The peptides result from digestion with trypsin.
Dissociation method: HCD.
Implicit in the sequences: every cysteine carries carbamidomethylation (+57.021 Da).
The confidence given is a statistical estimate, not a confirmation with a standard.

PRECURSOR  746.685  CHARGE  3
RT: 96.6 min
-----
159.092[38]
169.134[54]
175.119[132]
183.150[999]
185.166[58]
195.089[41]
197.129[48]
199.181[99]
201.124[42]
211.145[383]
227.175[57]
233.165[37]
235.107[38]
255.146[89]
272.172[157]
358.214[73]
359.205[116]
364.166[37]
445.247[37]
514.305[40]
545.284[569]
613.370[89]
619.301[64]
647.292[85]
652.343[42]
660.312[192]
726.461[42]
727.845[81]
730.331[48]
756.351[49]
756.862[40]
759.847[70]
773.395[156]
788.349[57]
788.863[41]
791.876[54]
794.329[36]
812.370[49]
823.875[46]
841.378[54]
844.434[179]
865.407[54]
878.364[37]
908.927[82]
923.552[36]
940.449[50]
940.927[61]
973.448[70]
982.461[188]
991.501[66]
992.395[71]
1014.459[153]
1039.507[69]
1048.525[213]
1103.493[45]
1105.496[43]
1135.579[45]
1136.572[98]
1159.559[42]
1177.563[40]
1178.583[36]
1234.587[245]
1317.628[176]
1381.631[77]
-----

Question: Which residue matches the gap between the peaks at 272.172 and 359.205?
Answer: For a gap of 87.033, the match is serine (S), with residue mass 87.032.

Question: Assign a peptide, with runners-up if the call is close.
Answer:
  PIFSFAGHM[Oxidation]GEGFALDWSPR (confident)

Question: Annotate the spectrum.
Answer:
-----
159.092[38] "Imm-W"
169.134[54] "?"
175.119[132] "y1"
183.150[999] "a2"
185.166[58] "?"
195.089[41] "internal GH"
197.129[48] "?"
199.181[99] "?"
201.124[42] "?"
211.145[383] "b2"
227.175[57] "?"
233.165[37] "?"
235.107[38] "internal FS"
255.146[89] "y2-NH3"
272.172[157] "y2"
358.214[73] "b3"
359.205[116] "y3"
364.166[37] "?"
445.247[37] "b4"
514.305[40] "?"
545.284[569] "y4"
613.370[89] "?"
619.301[64] "?"
647.292[85] "?"
652.343[42] "?"
660.312[192] "y5"
726.461[42] "?"
727.845[81] "y13-CH4SO(2+)"
730.331[48] "?"
756.351[49] "?"
756.862[40] "?"
759.847[70] "y13(2+)"
773.395[156] "y6"
788.349[57] "y14(2+)"
788.863[41] "?"
791.876[54] "y15-CH4SO(2+)"
794.329[36] "?"
812.370[49] "?"
823.875[46] "y15(2+)"
841.378[54] "?"
844.434[179] "y7"
865.407[54] "?"
878.364[37] "?"
908.927[82] "y17-CH4SO(2+)"
923.552[36] "?"
940.449[50] "?"
940.927[61] "y17(2+)"
973.448[70] "?"
982.461[188] "y18-CH4SO(2+)"
991.501[66] "y8"
992.395[71] "?"
1014.459[153] "y18(2+)"
1039.507[69] "?"
1048.525[213] "y9"
1103.493[45] "?"
1105.496[43] "?"
1135.579[45] "?"
1136.572[98] "?"
1159.559[42] "y10-H2O"
1177.563[40] "y10"
1178.583[36] "?"
1234.587[245] "y11"
1317.628[176] "y12-CH4SO"
1381.631[77] "y12"
-----

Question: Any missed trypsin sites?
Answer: None present.

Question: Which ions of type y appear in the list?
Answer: y1, y2, y3, y4, y5, y6, y7, y8, y9, y10, y11, y12, y13, y14, y15, y17 and y18.

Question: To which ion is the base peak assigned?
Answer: The m/z 183.150 peak is a2, meaning the first 2 residues (PI), charge 1+, minus CO.

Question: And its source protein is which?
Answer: Glutamate-rich WD repeat-containing protein 1 (GRWD1, Q9BQ67), residues 206 to 225.